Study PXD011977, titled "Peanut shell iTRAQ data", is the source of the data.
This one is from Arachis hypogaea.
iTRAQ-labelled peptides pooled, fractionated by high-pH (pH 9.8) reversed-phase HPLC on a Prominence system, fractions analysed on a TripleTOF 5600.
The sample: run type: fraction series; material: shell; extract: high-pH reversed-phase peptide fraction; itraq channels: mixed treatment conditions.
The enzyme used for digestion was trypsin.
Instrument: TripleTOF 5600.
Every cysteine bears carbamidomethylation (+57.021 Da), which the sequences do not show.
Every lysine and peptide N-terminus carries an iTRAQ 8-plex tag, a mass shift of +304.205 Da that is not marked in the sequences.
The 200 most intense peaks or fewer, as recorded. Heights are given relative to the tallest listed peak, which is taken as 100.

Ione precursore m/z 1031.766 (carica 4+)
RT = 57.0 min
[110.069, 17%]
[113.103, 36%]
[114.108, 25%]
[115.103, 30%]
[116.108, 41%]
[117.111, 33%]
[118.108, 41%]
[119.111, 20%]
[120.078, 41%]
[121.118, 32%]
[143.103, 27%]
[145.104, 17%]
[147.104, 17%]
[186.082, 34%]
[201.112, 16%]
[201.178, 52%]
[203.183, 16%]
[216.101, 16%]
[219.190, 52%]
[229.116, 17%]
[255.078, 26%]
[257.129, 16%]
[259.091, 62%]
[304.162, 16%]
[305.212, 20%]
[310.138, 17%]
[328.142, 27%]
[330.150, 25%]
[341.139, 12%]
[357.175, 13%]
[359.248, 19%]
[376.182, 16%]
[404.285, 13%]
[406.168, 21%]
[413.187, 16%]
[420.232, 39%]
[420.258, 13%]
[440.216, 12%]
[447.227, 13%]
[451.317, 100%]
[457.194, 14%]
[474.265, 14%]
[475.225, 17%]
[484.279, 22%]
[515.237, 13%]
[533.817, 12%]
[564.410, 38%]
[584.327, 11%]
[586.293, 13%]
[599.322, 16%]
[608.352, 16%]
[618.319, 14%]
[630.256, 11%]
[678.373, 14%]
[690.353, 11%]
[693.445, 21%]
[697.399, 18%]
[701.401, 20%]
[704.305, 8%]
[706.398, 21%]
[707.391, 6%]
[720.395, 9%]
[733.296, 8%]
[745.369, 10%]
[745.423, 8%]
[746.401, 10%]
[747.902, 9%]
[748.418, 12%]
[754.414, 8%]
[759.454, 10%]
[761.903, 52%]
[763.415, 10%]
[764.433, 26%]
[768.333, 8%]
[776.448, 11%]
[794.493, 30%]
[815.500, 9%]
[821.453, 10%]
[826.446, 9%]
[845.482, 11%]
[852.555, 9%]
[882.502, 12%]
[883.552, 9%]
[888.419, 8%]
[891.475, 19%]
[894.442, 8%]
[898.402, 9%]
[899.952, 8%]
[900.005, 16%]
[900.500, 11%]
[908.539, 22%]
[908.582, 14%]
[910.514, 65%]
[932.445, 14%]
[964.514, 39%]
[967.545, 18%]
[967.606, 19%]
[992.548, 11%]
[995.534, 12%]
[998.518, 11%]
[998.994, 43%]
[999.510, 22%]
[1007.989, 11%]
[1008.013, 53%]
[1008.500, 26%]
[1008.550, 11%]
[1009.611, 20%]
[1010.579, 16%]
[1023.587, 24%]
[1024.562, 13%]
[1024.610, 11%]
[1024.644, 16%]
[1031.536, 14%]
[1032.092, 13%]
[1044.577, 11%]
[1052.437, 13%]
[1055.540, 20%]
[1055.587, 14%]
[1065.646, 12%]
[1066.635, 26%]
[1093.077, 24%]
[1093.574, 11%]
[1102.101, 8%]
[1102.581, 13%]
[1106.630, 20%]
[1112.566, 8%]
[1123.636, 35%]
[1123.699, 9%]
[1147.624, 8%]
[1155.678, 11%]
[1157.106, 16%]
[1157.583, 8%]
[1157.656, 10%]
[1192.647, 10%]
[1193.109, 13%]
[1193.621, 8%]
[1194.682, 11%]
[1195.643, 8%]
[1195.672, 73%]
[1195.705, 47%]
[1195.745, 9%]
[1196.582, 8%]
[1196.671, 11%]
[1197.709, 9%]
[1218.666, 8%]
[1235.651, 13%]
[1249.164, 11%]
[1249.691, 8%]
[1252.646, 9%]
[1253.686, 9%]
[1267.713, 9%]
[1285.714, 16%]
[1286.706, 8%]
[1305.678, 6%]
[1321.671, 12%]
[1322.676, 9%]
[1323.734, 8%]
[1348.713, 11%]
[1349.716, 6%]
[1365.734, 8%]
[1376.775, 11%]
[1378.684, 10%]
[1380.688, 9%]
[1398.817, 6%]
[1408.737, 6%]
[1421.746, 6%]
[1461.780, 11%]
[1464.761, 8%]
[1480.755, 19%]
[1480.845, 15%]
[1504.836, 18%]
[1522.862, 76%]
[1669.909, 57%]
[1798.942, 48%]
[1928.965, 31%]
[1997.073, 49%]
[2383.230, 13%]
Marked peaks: y1 +K (451.317); y2 +L (564.410); y3 +E (693.445); y4 +T (794.493); y5 +N (908.539); y7 +NT (1123.636); y9 +LE (1365.734); y10 +D (1480.755); y15 (1997.073); y16^2+ +I (1055.587); y27^3+ (1235.651); b1 +D (420.232); b2 +K (852.555); b3^2+ +D (484.279); b4 +V (1066.635); b4^2+ (533.817); b5 +E (1195.672); b7^2+ +PT (697.399); b8^2+ +E (761.903); b9 +F (1669.909); b10 +E (1798.942); b11^2+ +E (964.514); b12^2+ +S (1008.013); b14^2+ +IG (1093.077); b15^2+ +Q (1157.106); b17^2+ +AL (1249.164); y6-17 (992.548); y8-17^2+ (618.319); y9-17 (1348.713); b7-17 (1376.775); b8-18 (1504.836); b9-18^2+ (826.446); b10-17^2+ (891.475); b12-18^2+ (998.994); b12-17^2+ (999.510); b13-18^2+ (1055.540); int(ALFD) (447.227); int(EPTE) (457.194); int(KDVE) (776.448); intact tag (305.212); reporter ion (113.103); reporter ion (114.108); reporter ion (115.103); reporter ion (116.108); reporter ion (117.111); reporter ion (118.108); reporter ion (119.111); reporter ion (121.118); b14^2+ M+1 (1093.574); y9-17 M+1 (1349.716)
Proposed sequence: DKDVEPTEFEESIGQALFDLENTNTELK
Probability: 99%
Calculated monoisotopic mass: 4123.1253 Da
Explained intensity: 41%
Backbone bonds with an ion: 23 of 27
Protein: 40S ribosomal protein S7 (Ahy_A05g023014, A0A445D2N6)
Precursor neutral mass: 4123.035 Da